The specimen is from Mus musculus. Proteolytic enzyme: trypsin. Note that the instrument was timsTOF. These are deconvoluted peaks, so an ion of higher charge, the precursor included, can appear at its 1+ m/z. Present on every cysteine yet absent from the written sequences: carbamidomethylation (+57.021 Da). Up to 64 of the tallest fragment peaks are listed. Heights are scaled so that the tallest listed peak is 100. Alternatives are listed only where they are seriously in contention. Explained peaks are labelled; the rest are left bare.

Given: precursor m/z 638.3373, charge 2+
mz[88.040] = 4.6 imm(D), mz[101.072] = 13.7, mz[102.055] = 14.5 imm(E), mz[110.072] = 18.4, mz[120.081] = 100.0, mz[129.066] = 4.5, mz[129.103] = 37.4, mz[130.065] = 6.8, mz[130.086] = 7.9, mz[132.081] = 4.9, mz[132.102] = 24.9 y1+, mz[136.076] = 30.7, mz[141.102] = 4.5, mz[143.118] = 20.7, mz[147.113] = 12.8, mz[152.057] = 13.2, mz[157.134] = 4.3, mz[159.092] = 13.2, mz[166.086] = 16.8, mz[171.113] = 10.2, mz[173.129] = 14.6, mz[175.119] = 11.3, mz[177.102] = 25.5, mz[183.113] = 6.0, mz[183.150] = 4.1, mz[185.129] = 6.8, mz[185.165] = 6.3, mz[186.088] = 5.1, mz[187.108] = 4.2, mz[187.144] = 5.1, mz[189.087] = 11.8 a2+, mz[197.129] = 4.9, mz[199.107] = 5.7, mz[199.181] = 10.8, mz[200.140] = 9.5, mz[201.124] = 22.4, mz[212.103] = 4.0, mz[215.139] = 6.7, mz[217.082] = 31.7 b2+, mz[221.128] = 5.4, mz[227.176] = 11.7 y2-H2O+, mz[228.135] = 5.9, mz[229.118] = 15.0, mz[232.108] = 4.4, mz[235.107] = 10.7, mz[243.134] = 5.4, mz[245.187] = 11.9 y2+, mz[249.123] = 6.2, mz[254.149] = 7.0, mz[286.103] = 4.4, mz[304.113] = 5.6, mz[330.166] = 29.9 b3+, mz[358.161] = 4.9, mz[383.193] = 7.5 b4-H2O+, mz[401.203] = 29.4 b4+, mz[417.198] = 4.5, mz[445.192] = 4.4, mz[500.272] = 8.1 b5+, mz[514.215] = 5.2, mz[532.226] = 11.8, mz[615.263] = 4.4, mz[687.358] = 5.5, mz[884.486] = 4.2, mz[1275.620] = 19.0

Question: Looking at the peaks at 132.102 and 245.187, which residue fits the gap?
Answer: The two peaks differ by 113.085; this matches leucine or isoleucine (L/I), residue mass 113.084.

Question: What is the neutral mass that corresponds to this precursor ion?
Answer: Evaluating 2 × (m/z − 1.00728) gives 1274.660 Da.

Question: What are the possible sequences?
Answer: SELAVSSELDLL
Assignment confidence: 0.99

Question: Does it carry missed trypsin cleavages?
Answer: No missed cleavages.

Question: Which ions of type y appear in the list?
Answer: y1 and y2.

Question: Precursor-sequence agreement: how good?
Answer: Since the calculated m/z is 638.3376, the error works out to -0.4 ppm.

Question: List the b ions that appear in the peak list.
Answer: b2, b3, b4 and b5.